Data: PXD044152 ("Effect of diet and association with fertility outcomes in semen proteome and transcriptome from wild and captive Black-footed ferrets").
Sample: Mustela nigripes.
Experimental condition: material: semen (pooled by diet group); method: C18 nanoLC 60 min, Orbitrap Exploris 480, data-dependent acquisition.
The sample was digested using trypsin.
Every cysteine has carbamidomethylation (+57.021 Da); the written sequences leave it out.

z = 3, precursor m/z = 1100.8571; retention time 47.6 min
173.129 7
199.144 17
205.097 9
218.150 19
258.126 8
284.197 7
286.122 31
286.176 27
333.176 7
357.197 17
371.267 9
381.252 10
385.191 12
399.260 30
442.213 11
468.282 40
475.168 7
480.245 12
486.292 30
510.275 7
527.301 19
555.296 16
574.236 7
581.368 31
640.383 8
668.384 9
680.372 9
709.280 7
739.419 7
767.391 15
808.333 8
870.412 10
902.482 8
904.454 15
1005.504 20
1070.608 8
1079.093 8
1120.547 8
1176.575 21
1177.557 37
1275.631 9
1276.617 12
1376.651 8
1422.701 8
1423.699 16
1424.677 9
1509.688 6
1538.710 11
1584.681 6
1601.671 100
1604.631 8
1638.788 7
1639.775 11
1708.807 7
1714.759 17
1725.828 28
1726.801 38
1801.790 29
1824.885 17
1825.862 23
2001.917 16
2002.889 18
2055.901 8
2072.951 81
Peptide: GPMVGILAYTEDEVVSTDFVGN(deam)THSSIFDAK, probability 0.98
PTMs: deamidation on N22
Explained intensity: 41%
Bonds covered: 22 of 30
Neutral mass: 3299.549 Da
Stretches of unproven order: G1-M3, T10-E13, G21-N22, S26-I27, A30-K31
Matched peaks:
| m/z | ion |
|---|---|
| 1726.801 | y16 |
| 1177.557 | y11 |
| 286.122 | b3 |
| 286.176 | internal VVS |
| 1825.862 | y17 |
| 1005.504 | y9 |
| 218.150 | y2 |
| 527.301 | a6 |
| 357.197 | a4 |
| 555.296 | b6 |
| 1423.699 | y13 |
| 904.454 | y8 |
| 767.391 | y7 |
| 480.245 | y4 |
| 385.191 | b4 |
| 1276.617 | y12 |
| 1538.710 | y14 |
| 1639.775 | y15 |
| 442.213 | b5 |
| 680.372 | y6 |
| 668.384 | b7 |
| 640.383 | a7 |
| 258.126 | a3 |
| 1376.651 | b13 |
| 902.482 | b9 |
| 475.168 | internal TEDE |
| 333.176 | y3 |
| 739.419 | b8 |
| 284.197 | internal GIL |